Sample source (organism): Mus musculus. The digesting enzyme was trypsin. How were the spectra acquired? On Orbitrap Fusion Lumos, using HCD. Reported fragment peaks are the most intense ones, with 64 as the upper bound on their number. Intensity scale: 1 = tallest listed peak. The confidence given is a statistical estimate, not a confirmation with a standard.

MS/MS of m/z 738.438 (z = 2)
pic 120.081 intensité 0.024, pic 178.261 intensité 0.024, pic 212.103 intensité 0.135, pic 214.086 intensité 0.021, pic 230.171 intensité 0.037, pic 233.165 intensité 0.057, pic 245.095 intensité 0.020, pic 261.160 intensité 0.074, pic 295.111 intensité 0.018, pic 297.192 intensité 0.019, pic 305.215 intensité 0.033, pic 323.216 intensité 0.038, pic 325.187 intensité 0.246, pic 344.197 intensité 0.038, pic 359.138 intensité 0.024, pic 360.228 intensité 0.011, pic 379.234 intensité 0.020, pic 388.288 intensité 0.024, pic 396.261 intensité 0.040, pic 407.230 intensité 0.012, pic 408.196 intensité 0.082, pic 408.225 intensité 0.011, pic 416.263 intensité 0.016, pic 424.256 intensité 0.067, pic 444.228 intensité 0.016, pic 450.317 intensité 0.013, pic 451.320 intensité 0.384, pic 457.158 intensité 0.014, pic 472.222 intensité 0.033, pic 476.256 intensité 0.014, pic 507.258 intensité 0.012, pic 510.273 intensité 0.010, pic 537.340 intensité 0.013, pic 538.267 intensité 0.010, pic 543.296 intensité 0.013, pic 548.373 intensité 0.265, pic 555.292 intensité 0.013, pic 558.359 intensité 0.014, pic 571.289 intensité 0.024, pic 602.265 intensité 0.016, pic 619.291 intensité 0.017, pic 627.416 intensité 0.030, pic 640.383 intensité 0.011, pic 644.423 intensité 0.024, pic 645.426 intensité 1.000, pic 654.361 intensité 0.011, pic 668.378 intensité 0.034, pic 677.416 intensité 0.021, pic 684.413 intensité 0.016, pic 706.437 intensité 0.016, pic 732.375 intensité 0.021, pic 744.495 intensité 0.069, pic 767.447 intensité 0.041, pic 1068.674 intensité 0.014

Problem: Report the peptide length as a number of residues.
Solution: Its length is 10 residues.

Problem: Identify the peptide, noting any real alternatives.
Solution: {"LFM[Oxidation]PNLVPPK[TMTpro]": "99%"}

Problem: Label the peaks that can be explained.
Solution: 120.08 = imm F, 212.10 = int. PN, 233.17 = a2, 245.10 = int. M[Oxidation]P, 261.16 = b2, 295.11 = int. FM[Oxidation], 305.22 = intact tag, 325.19 = int. PNL, 344.20 = b3-CH4SO, 359.14 = int. M[Oxidation]PN, 408.20 = b3, 424.26 = int. PNLV, 451.32 = y1, 472.22 = int. M[Oxidation]PNL, 548.37 = y2, 555.29 = b5-CH4SO, 602.27 = b5-NH3, 619.29 = b5, 627.42 = y3-H2O, 645.43 = y3, 668.38 = b6-CH4SO, 706.44 = prec-CH4SO++, 732.38 = b6, 744.50 = y4, 767.45 = b7-CH4SO, 1068.67 = y7